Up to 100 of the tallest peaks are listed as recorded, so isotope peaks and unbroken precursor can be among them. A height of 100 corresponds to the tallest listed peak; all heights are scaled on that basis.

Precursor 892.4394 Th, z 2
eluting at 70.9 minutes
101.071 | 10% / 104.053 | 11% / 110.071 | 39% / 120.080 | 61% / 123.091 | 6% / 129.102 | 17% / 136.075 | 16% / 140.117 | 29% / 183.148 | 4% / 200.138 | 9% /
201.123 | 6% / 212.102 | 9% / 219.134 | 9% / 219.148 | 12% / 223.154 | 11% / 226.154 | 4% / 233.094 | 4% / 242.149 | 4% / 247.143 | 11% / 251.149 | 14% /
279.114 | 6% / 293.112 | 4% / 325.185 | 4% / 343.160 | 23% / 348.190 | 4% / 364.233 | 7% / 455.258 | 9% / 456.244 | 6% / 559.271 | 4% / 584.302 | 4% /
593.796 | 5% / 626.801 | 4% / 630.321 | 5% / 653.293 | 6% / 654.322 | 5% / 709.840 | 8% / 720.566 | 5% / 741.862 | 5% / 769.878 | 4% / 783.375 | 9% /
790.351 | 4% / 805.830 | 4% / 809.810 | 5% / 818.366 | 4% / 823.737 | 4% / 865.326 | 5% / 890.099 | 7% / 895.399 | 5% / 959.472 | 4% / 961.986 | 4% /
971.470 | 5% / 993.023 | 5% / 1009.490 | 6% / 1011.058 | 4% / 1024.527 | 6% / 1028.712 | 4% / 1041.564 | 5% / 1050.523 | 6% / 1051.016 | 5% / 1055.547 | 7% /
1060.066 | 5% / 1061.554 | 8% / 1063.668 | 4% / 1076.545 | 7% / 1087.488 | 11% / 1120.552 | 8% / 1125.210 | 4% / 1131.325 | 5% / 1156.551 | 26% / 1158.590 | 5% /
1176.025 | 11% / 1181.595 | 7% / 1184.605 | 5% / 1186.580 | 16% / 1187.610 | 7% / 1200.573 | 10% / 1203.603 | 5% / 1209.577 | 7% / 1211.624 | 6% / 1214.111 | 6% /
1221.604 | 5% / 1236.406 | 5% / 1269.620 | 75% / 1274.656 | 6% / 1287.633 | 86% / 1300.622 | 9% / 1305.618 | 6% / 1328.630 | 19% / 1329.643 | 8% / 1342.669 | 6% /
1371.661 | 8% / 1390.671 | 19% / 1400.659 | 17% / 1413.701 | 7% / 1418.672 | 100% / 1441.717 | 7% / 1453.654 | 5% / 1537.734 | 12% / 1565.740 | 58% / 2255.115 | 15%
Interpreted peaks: 101.071 = imm(Q), 104.053 = imm(M), 120.080 = imm(F), 200.138 = a2, 201.123 = y2-H2O, 219.134 = y2, 219.148 = FV-CO internal, 233.094 = MT internal, 242.149 = IQ internal, 247.143 = FV internal, 279.114 = MF internal, 343.160 = b3, 348.190 = y3-H2O, 456.244 = b4, 584.302 = b5, 593.796 = b10 2+, 709.840 = b12 2+, 783.375 = b13 2+, 1055.547 = b9, 1087.488 = y9, 1158.590 = a10, 1186.580 = b10, 1200.573 = y10, 1269.620 = b11-H2O, 1287.633 = b11, 1328.630 = y11, 1329.643 = y11 iso1, 1390.671 = a12, 1400.659 = b12-H2O, 1418.672 = b12, 1441.717 = y12, 1565.740 = b13
ID: INDIQLSRDMTMFVT
Match confidence: high, 99%
PTMs: none
Chemical formula: C76H126N20O25S2
Share of listed intensity explained: 55%
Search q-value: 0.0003
From protein: Eukaryotic translation initiation factor 3 subunit I (EIF3I, Q5E966)

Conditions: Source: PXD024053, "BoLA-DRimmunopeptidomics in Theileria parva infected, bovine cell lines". Sample organism: Bos taurus. A protease was not used on the sample before the peptides were measured.